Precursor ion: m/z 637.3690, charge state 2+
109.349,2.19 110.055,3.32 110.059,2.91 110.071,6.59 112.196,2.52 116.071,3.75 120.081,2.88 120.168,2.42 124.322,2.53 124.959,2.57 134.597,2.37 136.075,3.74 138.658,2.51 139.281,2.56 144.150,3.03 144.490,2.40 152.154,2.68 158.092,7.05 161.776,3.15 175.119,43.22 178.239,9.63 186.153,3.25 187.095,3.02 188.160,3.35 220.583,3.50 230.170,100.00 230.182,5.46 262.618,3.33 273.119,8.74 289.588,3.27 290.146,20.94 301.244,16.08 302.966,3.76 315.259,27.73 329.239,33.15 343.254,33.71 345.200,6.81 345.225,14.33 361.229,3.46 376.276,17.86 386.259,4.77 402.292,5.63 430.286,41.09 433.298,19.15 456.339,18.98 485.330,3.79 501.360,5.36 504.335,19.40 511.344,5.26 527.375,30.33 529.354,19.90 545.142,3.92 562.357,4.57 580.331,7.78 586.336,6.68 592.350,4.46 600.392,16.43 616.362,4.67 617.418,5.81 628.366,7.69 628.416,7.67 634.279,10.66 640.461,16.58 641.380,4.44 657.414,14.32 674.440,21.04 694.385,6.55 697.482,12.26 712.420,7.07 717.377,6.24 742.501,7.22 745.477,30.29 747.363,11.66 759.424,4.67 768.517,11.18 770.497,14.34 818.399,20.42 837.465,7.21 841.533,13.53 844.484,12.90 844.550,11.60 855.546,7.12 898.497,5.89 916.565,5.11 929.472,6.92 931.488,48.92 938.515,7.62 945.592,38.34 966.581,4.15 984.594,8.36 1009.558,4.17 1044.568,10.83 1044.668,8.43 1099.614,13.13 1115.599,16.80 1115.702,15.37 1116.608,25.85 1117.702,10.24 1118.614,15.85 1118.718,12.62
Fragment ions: 158.092 = y(1)-NH3, 175.119 = y(1), 230.170 = cleaved tag, 273.119 = y(2)-NH3, 290.146 = y(2), 315.259 = a(1), 343.254 = b(1), 456.339 = b(2), 527.375 = b(3), 628.366 = precursor-H2O++, 634.279 = y(6), 640.461 = b(4), 697.482 = b(5), 747.363 = y(7), 768.517 = b(6), 818.399 = y(8), 855.546 = b(7), 931.488 = y(9), 966.581 = b(8)-H2O, 984.594 = b(8), 1099.614 = b(9)
Best candidate: (tmt)-ILAIGASEDR
Match confidence: firm
Modified residues: a TMT 6/10/11-plex tag on the N-terminus; Elemental formula: C52[13C]4H97N14[15N]O18; Monoisotopic mass: 1272.7241 Da; Explained intensity: 39%; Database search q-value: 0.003; From protein: Acetyltransferase component of pyruvate dehydrogenase complex (DLAT, A0ABI7ZC99); Position in protein: 587-596; Cleavage: one end was not made by the enzyme

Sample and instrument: The sample was obtained from Felis catus. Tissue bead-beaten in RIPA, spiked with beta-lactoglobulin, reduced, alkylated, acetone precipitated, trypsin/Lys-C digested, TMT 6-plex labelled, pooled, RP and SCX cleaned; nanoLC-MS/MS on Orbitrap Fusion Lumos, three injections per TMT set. Sample conditions: material: kidney cortex. Proteolysis was carried out with trypsin. Instrument | Orbitrap Fusion Lumos.